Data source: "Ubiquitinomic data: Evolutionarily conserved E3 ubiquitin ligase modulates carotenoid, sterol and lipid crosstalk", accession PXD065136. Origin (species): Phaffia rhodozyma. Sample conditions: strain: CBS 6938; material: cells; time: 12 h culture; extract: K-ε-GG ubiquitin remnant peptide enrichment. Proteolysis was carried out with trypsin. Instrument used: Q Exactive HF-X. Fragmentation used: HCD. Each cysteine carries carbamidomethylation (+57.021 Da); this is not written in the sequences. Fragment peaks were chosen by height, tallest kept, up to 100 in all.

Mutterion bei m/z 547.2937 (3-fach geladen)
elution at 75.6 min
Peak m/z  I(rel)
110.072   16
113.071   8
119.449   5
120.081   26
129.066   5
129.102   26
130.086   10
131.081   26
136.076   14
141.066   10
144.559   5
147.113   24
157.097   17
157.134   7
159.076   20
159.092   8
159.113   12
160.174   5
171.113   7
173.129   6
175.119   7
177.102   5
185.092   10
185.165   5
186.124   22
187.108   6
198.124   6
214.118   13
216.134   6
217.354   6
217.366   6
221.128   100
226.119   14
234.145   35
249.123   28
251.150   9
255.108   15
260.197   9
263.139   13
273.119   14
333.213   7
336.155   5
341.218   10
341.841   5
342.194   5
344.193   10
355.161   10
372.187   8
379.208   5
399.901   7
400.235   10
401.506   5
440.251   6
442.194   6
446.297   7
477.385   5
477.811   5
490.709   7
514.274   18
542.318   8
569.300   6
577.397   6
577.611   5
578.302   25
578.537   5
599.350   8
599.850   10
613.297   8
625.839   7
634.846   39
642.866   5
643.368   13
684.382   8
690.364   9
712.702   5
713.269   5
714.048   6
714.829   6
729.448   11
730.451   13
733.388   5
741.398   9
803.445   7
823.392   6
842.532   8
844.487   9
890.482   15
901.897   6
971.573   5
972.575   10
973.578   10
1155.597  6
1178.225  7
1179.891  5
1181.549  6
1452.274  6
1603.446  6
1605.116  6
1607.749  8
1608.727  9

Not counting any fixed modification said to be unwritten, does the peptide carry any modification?
No, there is none to report.

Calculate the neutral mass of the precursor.
1638.859 Da, the result of (m/z minus 1.00728) times 3.

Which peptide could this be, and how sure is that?
GTNVIGAHSIEDLVSK (confident)

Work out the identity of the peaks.
ion	m/z
y12^2	634.846
y2	234.145
y1-18	129.102
a2	131.081
y11^2	578.302
y1	147.113
b2	159.076
y9^2	514.274
imm. H	110.072
b3-18	255.108
y8	890.482
b3	273.119
a4	344.193
b4-17	355.161
b2-18	141.066
int VIGA	341.218
y1-17	130.086
y14^2	741.398
y6	690.364
b4	372.187
y13^2	684.382
y12-18^2	625.839
y7	803.445
y4	446.297
y3	333.213
y11	1155.597
y2-18	216.134
y11-18^2	569.300
int IGAH	379.208

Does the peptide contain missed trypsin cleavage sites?
Missed cleavages: none.

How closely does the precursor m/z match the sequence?
Taking 547.2932 as the calculated m/z, the error equals +1.0 ppm.

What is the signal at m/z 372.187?
The peak at m/z 372.187 is b4: the first 4 residues (GTNV), charge 1+.

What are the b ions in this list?
b2, b3 and b4.